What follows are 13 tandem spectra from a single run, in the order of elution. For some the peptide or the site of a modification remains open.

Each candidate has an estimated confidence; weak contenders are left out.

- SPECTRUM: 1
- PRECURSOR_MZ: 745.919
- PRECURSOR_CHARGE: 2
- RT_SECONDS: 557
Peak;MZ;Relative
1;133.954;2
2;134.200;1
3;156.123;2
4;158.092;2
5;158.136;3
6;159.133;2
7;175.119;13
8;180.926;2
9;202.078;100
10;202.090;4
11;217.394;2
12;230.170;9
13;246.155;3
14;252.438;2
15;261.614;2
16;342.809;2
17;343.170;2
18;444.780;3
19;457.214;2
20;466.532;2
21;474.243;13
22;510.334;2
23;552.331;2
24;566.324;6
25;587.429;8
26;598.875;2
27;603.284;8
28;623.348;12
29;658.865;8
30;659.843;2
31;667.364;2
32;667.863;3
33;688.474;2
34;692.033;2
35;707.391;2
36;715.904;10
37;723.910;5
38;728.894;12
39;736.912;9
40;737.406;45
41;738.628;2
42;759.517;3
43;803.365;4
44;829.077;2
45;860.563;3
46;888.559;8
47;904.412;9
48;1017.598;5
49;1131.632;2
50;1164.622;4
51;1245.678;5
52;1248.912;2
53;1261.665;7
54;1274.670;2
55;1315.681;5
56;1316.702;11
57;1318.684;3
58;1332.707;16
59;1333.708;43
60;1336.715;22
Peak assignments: none made
Proposed sequence: no confident match

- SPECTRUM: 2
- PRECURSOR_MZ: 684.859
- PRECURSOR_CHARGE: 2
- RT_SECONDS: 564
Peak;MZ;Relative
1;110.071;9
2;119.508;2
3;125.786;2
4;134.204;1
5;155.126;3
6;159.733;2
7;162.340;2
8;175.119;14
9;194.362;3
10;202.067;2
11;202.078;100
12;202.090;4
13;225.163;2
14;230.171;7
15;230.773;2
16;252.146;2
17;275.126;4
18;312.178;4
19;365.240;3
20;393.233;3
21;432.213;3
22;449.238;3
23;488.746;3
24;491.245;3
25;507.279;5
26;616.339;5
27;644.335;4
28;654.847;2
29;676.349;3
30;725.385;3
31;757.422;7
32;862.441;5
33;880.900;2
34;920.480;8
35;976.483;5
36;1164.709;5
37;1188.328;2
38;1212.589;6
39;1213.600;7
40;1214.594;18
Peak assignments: y(1) +R (175.119), y(2) +H (312.178), y(3) +H (449.238), y(5) +LY (725.385), y(6) +H (862.441), y(7) +N (976.483), y(7)++ (488.746), b(1) +[TMT6plex]-Y (393.233), b(2) +N (507.279), b(3) +H (644.335), b(4) +L (757.422), b(5) +Y (920.480), y(3)-NH3 (432.213), a(1) (365.240), a(3) (616.339), precursor-NH3++ (676.349), immonium H (110.071), whole tag (230.171)
Proposed sequence: [TMT6plex]-YNHLYHHR, 99%
Elemental formula: C60[13C]4H90N19[15N]O14
Calculated mass: 1367.7050 Da
Termini: one end was not made by the enzyme

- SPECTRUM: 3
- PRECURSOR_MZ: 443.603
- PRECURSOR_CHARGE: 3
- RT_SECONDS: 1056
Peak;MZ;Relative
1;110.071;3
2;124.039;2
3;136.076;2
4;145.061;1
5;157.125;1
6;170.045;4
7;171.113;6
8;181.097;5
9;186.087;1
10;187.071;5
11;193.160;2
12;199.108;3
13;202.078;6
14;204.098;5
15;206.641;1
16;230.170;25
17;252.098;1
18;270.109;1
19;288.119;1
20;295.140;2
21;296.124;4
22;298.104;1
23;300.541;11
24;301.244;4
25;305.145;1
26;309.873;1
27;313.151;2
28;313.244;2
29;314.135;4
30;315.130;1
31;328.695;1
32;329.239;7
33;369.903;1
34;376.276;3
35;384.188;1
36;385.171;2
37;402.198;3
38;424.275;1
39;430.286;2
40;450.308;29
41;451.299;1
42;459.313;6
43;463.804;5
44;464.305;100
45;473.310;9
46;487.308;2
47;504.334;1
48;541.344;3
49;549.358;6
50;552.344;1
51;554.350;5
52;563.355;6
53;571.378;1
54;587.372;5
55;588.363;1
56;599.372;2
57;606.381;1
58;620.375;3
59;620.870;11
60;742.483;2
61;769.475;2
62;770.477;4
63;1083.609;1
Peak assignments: none made
Proposed sequence: no confident match

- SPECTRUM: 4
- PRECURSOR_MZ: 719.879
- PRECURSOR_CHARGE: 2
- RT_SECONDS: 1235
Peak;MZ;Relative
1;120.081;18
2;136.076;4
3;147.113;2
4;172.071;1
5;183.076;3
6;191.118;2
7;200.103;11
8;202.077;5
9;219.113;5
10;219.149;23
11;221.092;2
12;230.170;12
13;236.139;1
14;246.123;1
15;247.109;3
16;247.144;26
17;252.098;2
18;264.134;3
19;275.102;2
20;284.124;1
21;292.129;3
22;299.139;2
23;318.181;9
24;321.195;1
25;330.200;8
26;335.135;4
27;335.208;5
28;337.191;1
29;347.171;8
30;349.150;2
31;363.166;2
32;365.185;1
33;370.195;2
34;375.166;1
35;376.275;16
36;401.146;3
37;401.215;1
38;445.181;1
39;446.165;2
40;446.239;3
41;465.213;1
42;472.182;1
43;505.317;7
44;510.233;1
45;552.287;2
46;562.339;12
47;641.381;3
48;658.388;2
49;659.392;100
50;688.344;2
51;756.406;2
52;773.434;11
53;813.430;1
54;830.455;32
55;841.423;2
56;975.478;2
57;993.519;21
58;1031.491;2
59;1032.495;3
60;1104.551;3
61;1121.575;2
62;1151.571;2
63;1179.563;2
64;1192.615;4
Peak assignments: y(1) +K[TMT6plex] (376.275), y(2) +E (505.317), y(3) +G (562.339), y(4) +P (659.392), y(5) +N (773.434), y(6) +G (830.455), y(7) +Y (993.519), y(8) +Q (1121.575), y(9) +A (1192.615), b(2) +VF (247.144), b(3) +A (318.181), b(4) +Q (446.239), y(4)-H2O (641.381), y(5)-NH3 (756.406), y(6)-NH3 (813.430), y(8)-NH3 (1104.551), y(8)-H2O++ (552.287), a(2) (219.149), internal-GN (172.071), internal-FA-CO (191.118), internal-AQ (200.103), internal-FA (219.113), internal-YG (221.092), internal-QY-CO (264.134), internal-PGE (284.124), internal-QY (292.129), internal-YGN (335.135), internal-FAQ (347.171), internal-QYG (349.150), internal-AQY (363.166), internal-FAQY (510.233), immonium F (120.081), immonium Y (136.076), whole tag (230.170)
Proposed sequence: VFAQYGNPGEK[TMT6plex], 99%
Elemental formula: C63[13C]4H100N15[15N]O19
Calculated mass: 1437.7455 Da
Protein: Thioredoxin family protein (EU348_07575, A0A411DKZ0)
Location: 133-143

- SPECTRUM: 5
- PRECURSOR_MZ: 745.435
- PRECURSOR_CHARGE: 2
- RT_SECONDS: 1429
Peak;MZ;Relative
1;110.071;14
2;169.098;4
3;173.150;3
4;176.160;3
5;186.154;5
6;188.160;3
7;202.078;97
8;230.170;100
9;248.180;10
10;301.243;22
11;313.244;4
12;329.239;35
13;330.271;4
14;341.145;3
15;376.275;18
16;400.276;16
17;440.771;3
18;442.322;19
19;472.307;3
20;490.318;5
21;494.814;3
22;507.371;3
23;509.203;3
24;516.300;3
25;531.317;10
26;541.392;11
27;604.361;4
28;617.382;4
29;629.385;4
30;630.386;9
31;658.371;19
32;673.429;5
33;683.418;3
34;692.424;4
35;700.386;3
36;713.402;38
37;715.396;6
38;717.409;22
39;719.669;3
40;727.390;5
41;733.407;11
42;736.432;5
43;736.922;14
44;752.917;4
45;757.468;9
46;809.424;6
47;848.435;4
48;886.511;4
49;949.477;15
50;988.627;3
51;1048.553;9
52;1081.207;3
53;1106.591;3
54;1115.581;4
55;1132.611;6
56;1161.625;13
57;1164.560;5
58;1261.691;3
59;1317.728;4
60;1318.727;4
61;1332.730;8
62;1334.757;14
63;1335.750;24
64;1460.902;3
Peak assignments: y(1) +K[TMT6plex] (376.275), y(2) +N (490.318), y(3) +N (604.361), y(4) +E (733.407), y(5) +D (848.435), y(6) +T (949.477), y(7) +V (1048.553), y(8) +I (1161.625), b(1) +[TMT6plex]-V (329.239), b(2) +I (442.322), b(3) +V (541.392), b(5) +TD (757.468), b(6) +E (886.511), y(2)-H2O (472.307), y(4)-H2O (715.396), a(1) (301.243), precursor-H2O++ (736.432), precursor-NH3++ (736.922), whole tag (230.170)
Proposed sequence: [TMT6plex]-VIVTDENNK[TMT6plex], 99%
Elemental formula: C59[13C]8H114N14[15N]2O21
Calculated mass: 1488.8554 Da
Protein: Thiol peroxidase (tpx, A0A0N1KT29)
Location: 134-142
Termini: one end was not made by the enzyme

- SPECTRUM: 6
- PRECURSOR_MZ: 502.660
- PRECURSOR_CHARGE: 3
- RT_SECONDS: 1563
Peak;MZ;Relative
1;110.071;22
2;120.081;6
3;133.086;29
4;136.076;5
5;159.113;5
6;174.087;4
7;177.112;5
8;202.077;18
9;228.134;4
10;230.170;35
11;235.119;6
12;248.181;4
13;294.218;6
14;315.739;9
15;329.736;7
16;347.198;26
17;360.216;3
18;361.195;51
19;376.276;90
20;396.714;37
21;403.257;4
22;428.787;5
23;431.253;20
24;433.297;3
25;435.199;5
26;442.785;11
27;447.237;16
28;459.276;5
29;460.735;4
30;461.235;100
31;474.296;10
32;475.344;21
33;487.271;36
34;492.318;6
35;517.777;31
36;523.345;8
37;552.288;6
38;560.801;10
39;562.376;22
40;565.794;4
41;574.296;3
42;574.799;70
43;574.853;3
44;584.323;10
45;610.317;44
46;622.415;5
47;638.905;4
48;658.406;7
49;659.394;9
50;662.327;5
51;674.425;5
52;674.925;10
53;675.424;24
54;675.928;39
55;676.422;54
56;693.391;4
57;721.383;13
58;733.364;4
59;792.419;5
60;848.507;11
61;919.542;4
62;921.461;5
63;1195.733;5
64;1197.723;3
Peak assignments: y(1) +K[TMT6plex] (376.276), y(2) +F (523.345), y(3) +V (622.415), y(5) +PE (848.507), y(6) +A (919.542), b(1)++ +[TMT6plex]-K[TMT6plex] (294.218), b(2)++ +A (329.736), b(4)++ +PE (442.785), b(5)++ +V (492.318), immonium F (120.081), whole tag (230.170)
Proposed sequence: [TMT6plex]-K[TMT6plex]APEVFK[TMT6plex], 60%

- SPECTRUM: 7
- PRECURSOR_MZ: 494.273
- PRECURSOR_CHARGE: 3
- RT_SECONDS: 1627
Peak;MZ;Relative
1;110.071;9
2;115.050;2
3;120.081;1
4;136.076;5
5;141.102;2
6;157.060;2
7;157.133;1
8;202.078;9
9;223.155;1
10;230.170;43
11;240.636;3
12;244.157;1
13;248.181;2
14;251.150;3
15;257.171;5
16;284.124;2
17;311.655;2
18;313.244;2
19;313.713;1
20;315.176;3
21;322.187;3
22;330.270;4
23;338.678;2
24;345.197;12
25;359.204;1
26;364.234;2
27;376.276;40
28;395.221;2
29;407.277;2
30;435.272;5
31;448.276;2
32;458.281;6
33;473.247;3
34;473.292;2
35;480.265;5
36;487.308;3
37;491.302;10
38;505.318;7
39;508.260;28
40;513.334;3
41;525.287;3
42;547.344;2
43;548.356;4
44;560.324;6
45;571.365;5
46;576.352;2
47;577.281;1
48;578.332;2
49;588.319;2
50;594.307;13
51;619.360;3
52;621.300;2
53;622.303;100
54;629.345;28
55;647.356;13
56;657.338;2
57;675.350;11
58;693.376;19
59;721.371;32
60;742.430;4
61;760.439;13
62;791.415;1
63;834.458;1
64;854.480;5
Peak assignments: y(1) +K[TMT6plex] (376.276), y(2) +D (491.302), y(3) +S (578.332), y(4) +S[Dehydrated] (647.356), y(5) +L (760.439), b(1) +[TMT6plex]-D (345.197), b(2) +Y (508.260), b(3) +N (622.303), b(4) +V (721.371), b(5) +L (834.458), y(2)-H2O (473.292), y(3)-H2O (560.324), y(4)-H2O (629.345), y(4)-H2O++ (315.176), y(5)-H2O (742.430), a(2) (480.265), a(3) (594.307), a(4) (693.376), internal-S[Dehydrated]S (157.060), immonium Y (136.076), whole tag (230.170)
Proposed sequence: [TMT6plex]-DYNVLS[Dehydrated]SDK[TMT6plex], 60%; alternatively [TMT6plex]-DYNVLSS[Dehydrated]DK[TMT6plex], 25%
The fragments leave the site open.
Protein: DUF4292 domain-containing protein (EU348_05575, A0A411DJZ7)
Location: 153-161

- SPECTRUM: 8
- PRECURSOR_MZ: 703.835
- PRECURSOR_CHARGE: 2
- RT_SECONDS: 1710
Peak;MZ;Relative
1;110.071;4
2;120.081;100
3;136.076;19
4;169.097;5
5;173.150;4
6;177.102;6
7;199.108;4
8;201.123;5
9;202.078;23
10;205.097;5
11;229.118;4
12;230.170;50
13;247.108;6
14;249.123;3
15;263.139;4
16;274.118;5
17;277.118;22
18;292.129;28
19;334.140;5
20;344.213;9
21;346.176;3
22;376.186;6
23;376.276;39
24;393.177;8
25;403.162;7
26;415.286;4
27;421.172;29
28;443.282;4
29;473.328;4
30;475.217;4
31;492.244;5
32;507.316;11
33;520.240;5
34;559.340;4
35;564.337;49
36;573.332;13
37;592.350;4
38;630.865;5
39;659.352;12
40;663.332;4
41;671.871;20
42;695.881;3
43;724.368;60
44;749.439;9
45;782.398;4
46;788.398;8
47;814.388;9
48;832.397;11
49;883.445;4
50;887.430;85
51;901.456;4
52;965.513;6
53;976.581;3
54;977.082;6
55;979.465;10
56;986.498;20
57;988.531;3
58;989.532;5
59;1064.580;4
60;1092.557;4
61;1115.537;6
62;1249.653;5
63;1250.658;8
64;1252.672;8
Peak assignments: y(1) +K[TMT6plex] (376.276), y(2) +M (507.316), y(3) +G (564.337), y(4) +C[Carbamidomethyl] (724.368), y(5) +Y (887.430), y(6) +V (986.498), y(7) +E (1115.537), b(3) +SGF (292.129), b(4) +E (421.172), b(5) +V (520.240), b(3)-H2O (274.118), b(4)-H2O (403.162), a(4) (393.177), a(5) (492.244), internal-GF-CO (177.102), internal-EV-CO (201.123), internal-GF (205.097), internal-EV (229.118), internal-FE-CO (249.123), internal-VY (263.139), internal-FE (277.118), internal-GFE (334.140), internal-FEV (376.186), immonium F (120.081), immonium Y (136.076), whole tag (230.170)
Proposed sequence: SGFEVYC[Carbamidomethyl]GMK[TMT6plex], 99%
Elemental formula: C59[13C]4H96N13[15N]O18S2
Calculated mass: 1405.6573 Da
Protein: TonB-dependent receptor (EU348_15540, A0A411DU58)
Location: 616-625

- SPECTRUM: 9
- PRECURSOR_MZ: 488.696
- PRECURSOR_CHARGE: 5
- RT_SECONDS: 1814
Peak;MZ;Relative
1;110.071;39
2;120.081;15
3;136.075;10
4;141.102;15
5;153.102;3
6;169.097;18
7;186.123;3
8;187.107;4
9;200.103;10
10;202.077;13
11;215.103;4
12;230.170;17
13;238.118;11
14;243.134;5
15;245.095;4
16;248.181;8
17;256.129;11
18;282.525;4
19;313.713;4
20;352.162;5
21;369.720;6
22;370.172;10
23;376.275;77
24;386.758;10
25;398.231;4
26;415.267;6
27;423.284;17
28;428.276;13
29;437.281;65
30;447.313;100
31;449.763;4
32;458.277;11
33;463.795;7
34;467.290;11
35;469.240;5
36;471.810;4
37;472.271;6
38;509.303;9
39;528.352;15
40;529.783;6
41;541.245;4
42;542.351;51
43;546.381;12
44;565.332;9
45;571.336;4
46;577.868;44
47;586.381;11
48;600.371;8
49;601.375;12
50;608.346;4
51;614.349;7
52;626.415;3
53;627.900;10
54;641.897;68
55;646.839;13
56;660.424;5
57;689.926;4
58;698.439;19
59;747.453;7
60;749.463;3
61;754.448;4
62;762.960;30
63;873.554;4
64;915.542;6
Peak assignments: y(1) +K[TMT6plex] (376.275), y(2) +A (447.313), y(3) +V (546.381), y(4) +N (660.424), y(5) +S (747.453), y(7) +PA (915.542), y(7)++ (458.277), b(3)++ +[TMT6plex]-K[TMT6plex]AN (386.758), b(4) +T (873.554), b(4)++ (437.281), b(6)++ +PI (542.351), y(7)-NH3++ (449.763), b(4)-H2O++ (428.276), internal-PAS-H2O (238.118), internal-PAS (256.129), internal-PASN (370.172), internal-PASNV (469.240), whole tag (230.170)
Proposed sequence: [TMT6plex]-K[TMT6plex]ANTPITPLEPASNVAK[TMT6plex] via the M+1 peak, 99%
Elemental formula: C101[13C]12H191N24[15N]3O31
Calculated mass: 2437.4513 Da
Protein: Insulinase family protein (EU348_15440, A0A411DQ42)
Location: 244-260

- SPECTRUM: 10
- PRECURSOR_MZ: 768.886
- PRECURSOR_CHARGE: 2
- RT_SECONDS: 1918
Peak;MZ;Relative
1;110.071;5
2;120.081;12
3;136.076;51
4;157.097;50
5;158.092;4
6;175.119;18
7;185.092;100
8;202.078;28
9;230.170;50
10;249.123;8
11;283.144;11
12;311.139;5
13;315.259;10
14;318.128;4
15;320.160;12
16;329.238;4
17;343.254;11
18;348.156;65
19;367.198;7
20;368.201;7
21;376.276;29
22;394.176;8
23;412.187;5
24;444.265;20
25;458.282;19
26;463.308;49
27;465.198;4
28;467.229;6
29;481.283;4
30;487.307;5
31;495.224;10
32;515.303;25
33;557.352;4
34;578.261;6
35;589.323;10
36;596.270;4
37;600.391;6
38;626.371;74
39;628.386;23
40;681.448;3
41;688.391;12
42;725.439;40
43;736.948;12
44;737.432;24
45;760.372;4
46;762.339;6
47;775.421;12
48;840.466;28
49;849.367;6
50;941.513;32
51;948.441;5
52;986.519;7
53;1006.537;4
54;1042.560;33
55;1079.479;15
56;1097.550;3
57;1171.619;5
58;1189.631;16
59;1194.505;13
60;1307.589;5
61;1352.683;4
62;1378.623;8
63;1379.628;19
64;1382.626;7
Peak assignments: y(1) +R (175.119), y(6) (762.339), y(7) +S (849.367), y(8) +V (948.441), y(9) +M (1079.479), y(10) +D (1194.505), b(1) +[TMT6plex]-I (343.254), b(2) +D (458.282), b(3) +M (589.323), b(4) +V (688.391), b(5) +S (775.421), b(7) +PN (986.519), y(1)-NH3 (158.092), a(1) (315.259), precursor-NH3++ (760.372), whole tag (230.170)
Proposed sequence: [TMT6plex]-IDMVSPNMNMR, 80%

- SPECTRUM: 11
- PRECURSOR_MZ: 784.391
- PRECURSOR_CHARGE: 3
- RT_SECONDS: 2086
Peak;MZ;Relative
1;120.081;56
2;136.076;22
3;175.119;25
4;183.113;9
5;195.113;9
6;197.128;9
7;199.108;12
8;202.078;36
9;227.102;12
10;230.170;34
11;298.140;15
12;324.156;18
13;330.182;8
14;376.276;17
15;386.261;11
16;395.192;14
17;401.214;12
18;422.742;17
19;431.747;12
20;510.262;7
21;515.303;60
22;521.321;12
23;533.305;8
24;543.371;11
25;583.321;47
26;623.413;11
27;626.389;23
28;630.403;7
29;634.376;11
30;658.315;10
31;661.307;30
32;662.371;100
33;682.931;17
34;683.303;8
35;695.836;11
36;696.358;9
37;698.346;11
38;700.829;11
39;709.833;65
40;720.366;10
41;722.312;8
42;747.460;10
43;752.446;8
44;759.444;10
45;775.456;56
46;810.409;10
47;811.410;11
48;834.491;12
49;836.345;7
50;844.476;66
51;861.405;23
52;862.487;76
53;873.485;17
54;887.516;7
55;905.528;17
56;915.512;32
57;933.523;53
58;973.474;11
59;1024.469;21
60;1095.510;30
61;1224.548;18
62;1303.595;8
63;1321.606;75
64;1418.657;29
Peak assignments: y(1) +R (175.119), y(5) (533.305), y(7) +NY (810.409), y(8) +Y (973.474), b(3) +[TMT6plex]-LSL (543.371), b(4) +S (630.403), b(5) +E (759.444), b(6) +N (873.485), immonium F (120.081), immonium Y (136.076), whole tag (230.170), y(7) 13C (811.410)
Proposed sequence: [TMT6plex]-LSLSENFN[Deamidated]NQYNYSLSAR via the M+1 peak, 40%; alternatively [TMT6plex]-LSLSENFNN[Deamidated]QYNYSLSAR via the M+1 peak, 30%; alternatively [TMT6plex]-LSLSENFNNQ[Deamidated]YNYSLSAR via the M+1 peak, 5%

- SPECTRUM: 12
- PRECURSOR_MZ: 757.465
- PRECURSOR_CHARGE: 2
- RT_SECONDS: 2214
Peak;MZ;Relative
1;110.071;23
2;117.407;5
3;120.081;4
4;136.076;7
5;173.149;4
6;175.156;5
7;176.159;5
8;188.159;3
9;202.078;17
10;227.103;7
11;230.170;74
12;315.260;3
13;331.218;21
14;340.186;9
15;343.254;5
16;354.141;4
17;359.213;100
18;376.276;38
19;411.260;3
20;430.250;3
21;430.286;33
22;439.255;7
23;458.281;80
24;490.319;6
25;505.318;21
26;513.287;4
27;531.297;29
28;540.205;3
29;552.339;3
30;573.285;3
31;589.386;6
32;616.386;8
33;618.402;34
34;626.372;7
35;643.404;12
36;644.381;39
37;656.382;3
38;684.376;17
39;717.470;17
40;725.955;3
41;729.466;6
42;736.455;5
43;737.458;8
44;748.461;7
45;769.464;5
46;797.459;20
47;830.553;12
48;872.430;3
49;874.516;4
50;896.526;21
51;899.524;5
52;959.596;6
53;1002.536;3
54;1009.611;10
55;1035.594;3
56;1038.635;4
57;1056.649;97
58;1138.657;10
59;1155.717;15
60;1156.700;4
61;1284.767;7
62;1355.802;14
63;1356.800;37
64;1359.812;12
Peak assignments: y(1) +K[TMT6plex] (376.276), y(2) +E (505.318), y(3) +L (618.402), y(4) +V (717.470), y(5) +L (830.553), y(6) +Q[Deamidated] (959.596), y(7) +P (1056.649), y(8) +V (1155.717), b(1) +[TMT6plex]-E (359.213), b(2) +V (458.281), b(4) +PQ[Deamidated] (684.376), b(5) +L (797.459), b(6) +V (896.526), b(7) +L (1009.611), b(8) +E (1138.657), y(7)-H2O (1038.635), a(1) (331.218), a(2) (430.286), a(4) (656.382), a(5) (769.464), precursor-H2O++ (748.461), internal-PQ[Deamidated] (227.103), internal-PQ[Deamidated]L (340.186), internal-VPQ[Deamidated]L (439.255), internal-PQ[Deamidated]LVL (552.339), whole tag (230.170)
Proposed sequence: [TMT6plex]-EVPQ[Deamidated]LVLEK[TMT6plex], 99%
Elemental formula: C64[13C]8H122N12[15N]2O20
Calculated mass: 1512.9169 Da
Protein: Alpha/beta hydrolase (EU348_16510, A0A411DQN1)
Location: 239-247

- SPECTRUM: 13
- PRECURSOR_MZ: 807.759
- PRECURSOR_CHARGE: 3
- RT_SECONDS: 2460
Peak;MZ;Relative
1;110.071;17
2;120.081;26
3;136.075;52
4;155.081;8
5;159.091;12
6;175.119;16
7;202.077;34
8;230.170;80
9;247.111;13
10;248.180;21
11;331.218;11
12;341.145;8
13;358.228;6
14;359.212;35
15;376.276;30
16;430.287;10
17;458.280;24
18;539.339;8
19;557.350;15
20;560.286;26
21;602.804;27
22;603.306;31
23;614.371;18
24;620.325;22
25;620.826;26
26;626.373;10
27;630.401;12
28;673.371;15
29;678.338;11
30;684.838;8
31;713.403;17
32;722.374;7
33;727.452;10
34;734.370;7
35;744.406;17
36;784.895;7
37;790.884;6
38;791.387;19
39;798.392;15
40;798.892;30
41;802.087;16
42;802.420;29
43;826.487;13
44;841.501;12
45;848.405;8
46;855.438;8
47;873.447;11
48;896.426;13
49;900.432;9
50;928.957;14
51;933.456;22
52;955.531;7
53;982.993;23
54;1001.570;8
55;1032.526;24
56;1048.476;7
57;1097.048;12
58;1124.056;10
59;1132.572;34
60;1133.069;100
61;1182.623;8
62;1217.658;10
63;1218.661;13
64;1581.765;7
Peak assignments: y(1) +K[TMT6plex] (376.276), y(2) +Y (539.339), y(3) +S (626.373), y(4) +S (713.403), y(5) +L (826.487), y(6) +E (955.531), y(8) +YV (1217.658), y(11)++ +PED[Cation:Na] (790.884), b(1) +[TMT6plex]-E (359.212), b(2) +V (458.280), b(3) +V (557.350), b(4) +G (614.371), b(5) +I (727.452), b(6) +N (841.501), a(1) (331.218), a(2) (430.287), precursor-NH3+++ (802.087), internal-NPE (341.145), immonium Y (136.075), whole tag (230.170), precursor-NH3+++ 13C (802.420), y(8) 13C (1218.661)
Proposed sequence: [TMT6plex]-EVVGINPEDYVELSSYK[TMT6plex] with a sodium ion in place of a proton (+21.982 Da); the site is not settled, 45%; alternatively [TMT6plex]-EVVGINPEDYVEISSYK[TMT6plex] and a sodium ion in place of a proton (+21.982 Da), position not fixed by the fragments, 45%
Mass alone cannot separate the I and L versions.

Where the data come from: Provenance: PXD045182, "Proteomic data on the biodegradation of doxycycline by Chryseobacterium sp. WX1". The sample analysed here came from Chryseobacterium sp. P567. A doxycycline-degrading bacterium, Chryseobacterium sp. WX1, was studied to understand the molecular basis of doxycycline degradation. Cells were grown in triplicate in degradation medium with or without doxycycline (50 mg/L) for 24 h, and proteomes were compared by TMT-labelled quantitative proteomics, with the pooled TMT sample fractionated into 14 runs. Recorded for this sample: strain: WX1; material: cells; time: 24 h; medium: doxycycline degradation medium. Proteolytic enzyme: trypsin. The peptide ions were fragmented by HCD; the mass spectrometer was Orbitrap Exploris 480.